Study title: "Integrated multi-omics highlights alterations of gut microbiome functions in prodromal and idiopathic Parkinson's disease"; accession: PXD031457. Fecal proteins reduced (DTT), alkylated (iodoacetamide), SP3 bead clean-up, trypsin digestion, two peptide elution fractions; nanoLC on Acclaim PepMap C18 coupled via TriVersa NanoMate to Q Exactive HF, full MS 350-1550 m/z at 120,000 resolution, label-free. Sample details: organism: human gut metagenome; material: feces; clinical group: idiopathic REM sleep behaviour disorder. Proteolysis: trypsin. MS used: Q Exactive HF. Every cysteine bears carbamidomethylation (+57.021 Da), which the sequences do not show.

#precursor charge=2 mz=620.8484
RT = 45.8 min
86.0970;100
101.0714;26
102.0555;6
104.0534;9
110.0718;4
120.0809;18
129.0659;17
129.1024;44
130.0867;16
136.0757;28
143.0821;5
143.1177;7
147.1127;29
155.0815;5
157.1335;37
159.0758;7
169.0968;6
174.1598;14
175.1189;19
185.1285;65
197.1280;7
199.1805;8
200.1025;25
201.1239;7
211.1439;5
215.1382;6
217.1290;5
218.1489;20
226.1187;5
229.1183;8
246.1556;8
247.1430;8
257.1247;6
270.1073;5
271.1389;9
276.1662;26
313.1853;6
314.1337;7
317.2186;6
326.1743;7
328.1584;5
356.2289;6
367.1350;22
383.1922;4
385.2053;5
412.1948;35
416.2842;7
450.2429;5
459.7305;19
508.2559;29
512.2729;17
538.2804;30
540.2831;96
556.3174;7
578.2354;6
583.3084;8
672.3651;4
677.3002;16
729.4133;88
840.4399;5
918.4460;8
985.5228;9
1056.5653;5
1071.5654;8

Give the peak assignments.
147.1127  y1 +K
218.1489  y2 +A
317.2186  y3 +V
416.2842  y4 +V
729.4133  y7 +PTD
985.5228  y10 +GAQ
1056.5653  y11 +A
185.1285  b2 +LA
313.1853  b4 +AG
512.2729  b6 +AQ
129.1024  y1-H2O
130.0867  y1-NH3
201.1239  y2-NH3
840.4399  y8-NH3
157.1335  a2
200.1025  internal AAG
257.1247  internal GAQ
271.1389  internal AAGA
314.1337  internal PTD
328.1584  internal AGAQ
385.2053  internal DVVA
583.3084  internal PTDVVA
86.0970  imm. L/I
101.0714  imm. Q

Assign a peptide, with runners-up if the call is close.
LAAGAQPTDVVAK (99%)

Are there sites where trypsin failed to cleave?
None were missed.

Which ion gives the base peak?
It is imm. L/I at m/z 86.0970: the immonium ion of leucine or isoleucine.

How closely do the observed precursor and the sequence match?
We calculate m/z 620.8484, so the error is 0.0 ppm.